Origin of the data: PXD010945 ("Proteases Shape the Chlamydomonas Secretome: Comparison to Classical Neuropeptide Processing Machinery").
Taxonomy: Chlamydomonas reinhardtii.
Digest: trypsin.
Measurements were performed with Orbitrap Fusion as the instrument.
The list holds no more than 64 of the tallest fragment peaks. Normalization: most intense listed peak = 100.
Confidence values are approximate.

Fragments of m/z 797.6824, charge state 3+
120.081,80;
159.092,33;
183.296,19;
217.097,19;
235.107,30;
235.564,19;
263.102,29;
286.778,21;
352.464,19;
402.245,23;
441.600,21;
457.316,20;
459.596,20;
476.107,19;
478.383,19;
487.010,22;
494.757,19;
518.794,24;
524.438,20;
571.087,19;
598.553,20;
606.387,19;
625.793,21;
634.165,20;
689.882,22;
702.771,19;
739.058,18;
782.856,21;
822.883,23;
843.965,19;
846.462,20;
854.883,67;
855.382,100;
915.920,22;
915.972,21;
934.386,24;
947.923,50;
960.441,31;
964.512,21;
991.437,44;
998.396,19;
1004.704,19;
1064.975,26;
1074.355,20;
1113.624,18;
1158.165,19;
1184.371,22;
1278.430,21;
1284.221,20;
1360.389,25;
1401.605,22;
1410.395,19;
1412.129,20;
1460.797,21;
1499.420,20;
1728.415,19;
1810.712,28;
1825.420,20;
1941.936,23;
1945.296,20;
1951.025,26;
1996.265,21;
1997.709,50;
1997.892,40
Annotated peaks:
- F immonium, 120.081
- W immonium, 159.092
- a2, 235.107
- b2, 263.102
- y3, 402.245
- y8++, 494.757
- y12++, 782.856
- y14-CH4SO++, 822.883
- y14++, 854.883
- y14++ M+1, 855.382
- y15-CH4SO++, 915.920
- y15++, 947.923
- y16++, 991.437
- y17++, 1064.975
Putative IDs:
  FDFSWGSM(+15.99)EYHQETLDNLR - 90%
Modifications: oxidation on M8
Molecular formula: C106H147N27O35S
Calculated mass: 2390.0274 Da
Precursor mass error: -0.8 ppm
Explained intensity: 34%
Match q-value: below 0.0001
Species: Chlamydomonas reinhardtii
Neutral mass: 2390.025 Da
Residues the ladder does not order: F1-D2, G6-S7, M8-H11, Q12-D16, N17-R19